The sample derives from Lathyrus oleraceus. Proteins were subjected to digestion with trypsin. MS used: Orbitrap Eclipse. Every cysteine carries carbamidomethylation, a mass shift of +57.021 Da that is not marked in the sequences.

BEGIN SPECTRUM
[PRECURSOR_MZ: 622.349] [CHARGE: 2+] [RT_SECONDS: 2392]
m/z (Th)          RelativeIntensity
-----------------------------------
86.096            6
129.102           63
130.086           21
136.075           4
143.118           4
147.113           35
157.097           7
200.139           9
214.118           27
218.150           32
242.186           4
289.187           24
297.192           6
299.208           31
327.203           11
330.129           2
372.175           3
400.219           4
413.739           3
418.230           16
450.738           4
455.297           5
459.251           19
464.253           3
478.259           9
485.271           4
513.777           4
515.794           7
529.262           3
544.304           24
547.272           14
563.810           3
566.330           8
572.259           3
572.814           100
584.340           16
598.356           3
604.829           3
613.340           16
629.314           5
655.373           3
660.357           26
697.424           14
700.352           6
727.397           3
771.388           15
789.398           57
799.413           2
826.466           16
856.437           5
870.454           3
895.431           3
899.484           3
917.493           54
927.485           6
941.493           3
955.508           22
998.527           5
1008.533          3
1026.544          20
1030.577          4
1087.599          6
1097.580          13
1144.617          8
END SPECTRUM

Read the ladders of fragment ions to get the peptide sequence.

Precursor: m/z 622.349; charge: 2+; neutral mass: 1242.683 Da.

For the y series, read from the C-terminus and start from water plus a proton (19.018):
y1 147.113: +128.095 = K
y2 218.150: +71.037 = A
y3 289.187: +71.037 = A
y4 418.230: +129.043 = E
y5 547.272: +129.042 = E
y6 660.357: +113.085 = L/I
y7 789.398: +129.041 = E
y8 917.493: +128.095 = K
y9 1030.577: +113.084 = L/I
y10 1087.599: +57.022 = G
y11 1144.617: +57.018 = G
Delta (MH+ - last y): 99.07 = V

b-ion ladder, read starting at the N-terminus, from a single proton (1.007):
b ion 157.097: +156.090 = maybe R, or G + V; order not shown
b ion 214.118: +57.021 = G
b ion 327.203: +113.085 = L/I
b ion 455.297: +128.094 = K
b ion 584.340: +129.043 = E
b ion 697.424: +113.084 = L/I
b ion 826.466: +129.042 = E
b ion 955.508: +129.042 = E
b ion 1026.544: +71.036 = A
b ion 1097.580: +71.036 = A
From the last b ion to the whole peptide (MH+ - H2O): 128.10 = K

The spectrum is assigned to VGGLKEIEEAAK, calculated mass 1242.682 Da. Caveat: nothing in these steps tells L from I.

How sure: confident, 99%
Annotation: 572.814 [y11++]; 129.102 [a2+]; 789.398 [y7+]; 917.493 [y8+]; 147.113 [y1+]; 218.150 [y2+]; 299.208 [a4+]; 214.118 [b3+]; 660.357 [y6+]; 289.187 [y3+]; 544.304 [y10++]; 955.508 [b9+]; 130.086 [y1-NH3+]; 1026.544 [b10+]; 459.251 [y8++]; 826.466 [b8+]; 418.230 [y4+]; 584.340 [b6+]; 613.340 [p-H2O++]; 771.388 [y7-H2O+]; 547.272 [y5+]; 697.424 [b7+]; 1097.580 [b11+]; 327.203 [b4+]; 478.259 [b9++]; 200.139 [y2-H2O+]; 1144.617 [y11+]; 566.330 [b6-H2O+]; 157.097 [b2+]; 515.794 [y9++]; 86.096 [immonium L/I]; 1087.599 [y10+]; 455.297 [b5+]; 400.219 [y4-H2O+]; 450.738 [y8-NH3++]; 242.186 [internal-LK]; 1030.577 [y9+]; 513.777 [b10++]; 1008.533 [b10-H2O+]; 563.810 [y11-H2O++]; 529.262 [y5-H2O+]; 372.175 [internal-EIE]; 413.739 [b8++]; 899.484 [y8-H2O+]; 330.129 [internal-EEA]